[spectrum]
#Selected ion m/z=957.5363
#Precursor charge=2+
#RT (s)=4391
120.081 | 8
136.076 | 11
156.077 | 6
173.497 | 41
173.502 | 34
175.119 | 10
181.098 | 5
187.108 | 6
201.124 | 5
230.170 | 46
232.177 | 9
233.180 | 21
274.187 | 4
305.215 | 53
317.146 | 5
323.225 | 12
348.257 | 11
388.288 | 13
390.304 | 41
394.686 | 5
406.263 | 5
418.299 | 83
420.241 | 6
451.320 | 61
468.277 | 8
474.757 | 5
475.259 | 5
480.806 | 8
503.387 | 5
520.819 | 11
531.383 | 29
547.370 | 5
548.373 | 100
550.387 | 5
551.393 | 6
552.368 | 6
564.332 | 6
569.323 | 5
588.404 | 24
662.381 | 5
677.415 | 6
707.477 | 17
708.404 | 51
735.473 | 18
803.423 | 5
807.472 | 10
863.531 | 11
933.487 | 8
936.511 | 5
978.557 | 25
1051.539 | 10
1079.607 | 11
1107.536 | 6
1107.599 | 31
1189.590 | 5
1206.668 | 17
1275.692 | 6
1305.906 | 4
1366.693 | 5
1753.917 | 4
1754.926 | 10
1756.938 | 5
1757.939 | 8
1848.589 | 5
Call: [TMTpro]-LLGFQDEVC[Carbamidomethyl]PK[TMTpro] (99%)
Molecular formula: C74[13C]14H142N16[15N]4O24S
Calculated mass: 1913.0578 Da
Error: +0.1 ppm
Intensity explained: 61%
Bonds covered: 10 of 10
From protein: Follistatin-like 5 (Fstl5, A0A096MK67)
Protein positions: 482-492
Identified fragments:
| m/z | ion |
|---|---|
| 120.08 | imm. F |
| 305.22 | intact tag |
| 390.30 | a1 |
| 418.30 | b1 |
| 451.32 | y1 |
| 503.39 | a2 |
| 531.38 | b2 |
| 548.37 | y2 |
| 588.40 | b3 |
| 707.48 | a4 |
| 708.40 | y3 |
| 735.47 | b4 |
| 807.47 | y4 |
| 863.53 | b5 |
| 936.51 | y5 |
| 978.56 | b6 |
| 1051.54 | y6 |
| 1079.61 | a7 |
| 1107.60 | b7 |
| 1206.67 | b8 |
| 1366.69 | b9 |

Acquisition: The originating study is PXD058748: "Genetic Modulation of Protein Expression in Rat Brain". The sample derives from Rattus norvegicus. Recorded for this sample: material: whole brain. Digestion protease: trypsin. Fragmentation: HCD; instrument: Orbitrap Fusion.